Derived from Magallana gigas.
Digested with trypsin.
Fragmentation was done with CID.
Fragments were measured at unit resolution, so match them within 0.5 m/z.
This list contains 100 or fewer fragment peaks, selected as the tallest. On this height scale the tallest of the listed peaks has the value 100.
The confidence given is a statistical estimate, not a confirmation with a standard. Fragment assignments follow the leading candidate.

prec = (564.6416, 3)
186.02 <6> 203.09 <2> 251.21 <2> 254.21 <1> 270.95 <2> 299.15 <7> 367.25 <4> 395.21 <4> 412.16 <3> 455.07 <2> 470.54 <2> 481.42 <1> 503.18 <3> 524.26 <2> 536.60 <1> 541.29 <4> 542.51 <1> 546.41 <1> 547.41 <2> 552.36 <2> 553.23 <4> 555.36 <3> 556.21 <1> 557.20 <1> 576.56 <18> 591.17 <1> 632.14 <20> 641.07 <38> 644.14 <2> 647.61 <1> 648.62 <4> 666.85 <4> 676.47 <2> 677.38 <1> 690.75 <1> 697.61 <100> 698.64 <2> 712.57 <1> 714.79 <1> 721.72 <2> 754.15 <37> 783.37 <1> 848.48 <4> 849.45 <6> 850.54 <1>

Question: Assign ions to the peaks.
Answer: 576.56 is y10^2; 641.07 is y11^2 +E; 697.61 is y12^2 +L; 754.15 is y13^2 +I; 503.18 is y13^3; 186.02 is b2 +AN; 299.15 is b3 +I; 541.29 is b5 +LE; 395.21 is b4-17; 848.48 is b8-18; 849.45 is b8-17; 632.14 is b11^2 or y11-18^2; 850.54 is b8-17+i

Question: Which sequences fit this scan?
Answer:
* ANILEPDIFHLNPAK (high)

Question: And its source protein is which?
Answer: Carnitine O-palmitoyltransferase 2, mitochondrial (CGI_10010810, K1PT38), residues 175 to 189; number of other genes with the same peptide: 1.